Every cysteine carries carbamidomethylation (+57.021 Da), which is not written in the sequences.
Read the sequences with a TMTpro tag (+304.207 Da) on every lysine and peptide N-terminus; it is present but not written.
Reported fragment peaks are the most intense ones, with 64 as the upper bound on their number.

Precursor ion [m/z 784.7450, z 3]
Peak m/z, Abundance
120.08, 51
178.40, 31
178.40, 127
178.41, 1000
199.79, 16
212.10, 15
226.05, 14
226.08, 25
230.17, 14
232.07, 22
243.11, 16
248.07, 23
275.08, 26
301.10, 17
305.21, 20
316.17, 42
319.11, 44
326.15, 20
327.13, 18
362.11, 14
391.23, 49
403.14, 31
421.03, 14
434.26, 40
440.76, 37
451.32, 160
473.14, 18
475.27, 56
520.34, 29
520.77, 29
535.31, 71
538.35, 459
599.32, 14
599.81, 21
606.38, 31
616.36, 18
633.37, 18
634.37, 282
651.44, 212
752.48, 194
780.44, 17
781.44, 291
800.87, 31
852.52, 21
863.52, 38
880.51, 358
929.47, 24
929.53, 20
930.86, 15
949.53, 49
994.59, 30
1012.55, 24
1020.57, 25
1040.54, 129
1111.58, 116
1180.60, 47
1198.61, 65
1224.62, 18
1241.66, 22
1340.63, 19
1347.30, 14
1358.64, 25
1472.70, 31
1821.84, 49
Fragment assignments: 120.08 = Imm-F; 232.07 = internal CA; 243.11 = internal NQ; 248.07 = internal SC; 275.08 = internal CN; 301.10 = internal CAS-H2O; 305.21 = intact tag; 319.11 = internal CAS; 362.11 = internal SCN; 403.14 = internal CNQ; 434.26 = b1; 451.32 = y1; 520.34 = y2-H2O; 535.31 = b2; 538.35 = y2; 606.38 = a3; 616.36 = b3-H2O; 634.37 = b3; 651.44 = y3; 752.48 = y4; 781.44 = b4; 852.52 = a5; 863.52 = y5-NH3; 880.51 = b5; 994.59 = y6; 1012.55 = a6; 1040.54 = b6; 1111.58 = b7; 1180.60 = b8-H2O; 1198.61 = b8; 1224.62 = y8-NH3; 1241.66 = y8; 1340.63 = b9-H2O; 1358.64 = b9
First choice: ETVFVCASCNQTLSK
Est. probability: 99%
Modifications: only the fixed ones | Elemental formula: C88[13C]14H168N22[15N]4O32S2 | Theoretical neutral mass: 2351.2110 Da | Error: +0.9 ppm | Bond coverage: 13 of 14 | Source protein: Protrudin (ZFYVE27, Q5T4F4) | Measured neutral mass: 2351.213 Da

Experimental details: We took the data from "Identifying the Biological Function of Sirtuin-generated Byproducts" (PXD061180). Sample: Homo sapiens. Recorded for this sample: strain: HCT116; material: cell lysate; extract: soluble fraction after 48-58 °C heat gradient; multiplexed treatments: water control, O-acetyl-ADP-ribose, ADP-ribose, nicotinamide, NAD, AMP (1 mM each). The proteins had been digested by trypsin. Acquired on Orbitrap Fusion Lumos with HCD.